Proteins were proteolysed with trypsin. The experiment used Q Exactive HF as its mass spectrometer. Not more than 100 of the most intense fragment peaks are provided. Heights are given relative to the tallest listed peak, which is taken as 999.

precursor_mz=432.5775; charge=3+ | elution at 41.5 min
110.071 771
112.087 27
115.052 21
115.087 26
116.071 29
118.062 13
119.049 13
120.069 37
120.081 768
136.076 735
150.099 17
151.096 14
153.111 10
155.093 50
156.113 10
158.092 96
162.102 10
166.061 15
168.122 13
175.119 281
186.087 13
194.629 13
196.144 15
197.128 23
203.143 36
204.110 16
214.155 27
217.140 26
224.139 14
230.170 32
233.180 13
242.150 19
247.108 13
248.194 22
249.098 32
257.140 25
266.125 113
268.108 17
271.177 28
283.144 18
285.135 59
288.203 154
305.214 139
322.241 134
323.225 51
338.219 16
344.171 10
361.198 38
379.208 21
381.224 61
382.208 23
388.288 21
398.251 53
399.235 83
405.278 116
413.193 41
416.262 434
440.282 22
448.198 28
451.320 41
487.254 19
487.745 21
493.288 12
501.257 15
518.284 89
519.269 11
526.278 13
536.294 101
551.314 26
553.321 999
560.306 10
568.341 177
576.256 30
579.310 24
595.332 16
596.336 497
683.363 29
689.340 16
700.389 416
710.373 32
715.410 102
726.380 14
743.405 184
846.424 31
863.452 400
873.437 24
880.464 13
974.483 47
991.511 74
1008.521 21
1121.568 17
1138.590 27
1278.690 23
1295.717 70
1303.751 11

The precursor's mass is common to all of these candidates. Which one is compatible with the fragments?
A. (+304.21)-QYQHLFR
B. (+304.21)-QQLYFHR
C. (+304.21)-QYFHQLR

Final answer: C, (+304.21)-QYFHQLR.

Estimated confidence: 99%
Assigned peaks:
mz,ion
175.119,y1
288.203,y2
416.262,y3
553.321,y4
700.389,y5
863.452,y6
596.336,b2
743.405,b3
880.464,b4
1008.521,b5
158.092,y1-17
271.177,y2-17
398.251,y3-18
399.235,y3-17
536.294,y4-17
683.363,y5-17
846.424,y6-17
579.310,b2-17
726.380,b3-17
405.278,a1
568.341,a2
715.410,a3
1295.717,precursor
214.155,internal QL-28
242.150,internal QL
257.140,internal FH-28
266.125,internal HQ
285.135,internal FH
379.208,internal HQL
413.193,internal FHQ
448.198,internal YFH
526.278,internal FHQL
576.256,internal YFHQ
110.071,imm(H)
112.087,imm(R-17)
120.081,imm(F)
136.076,imm(Y)
305.214,whole tag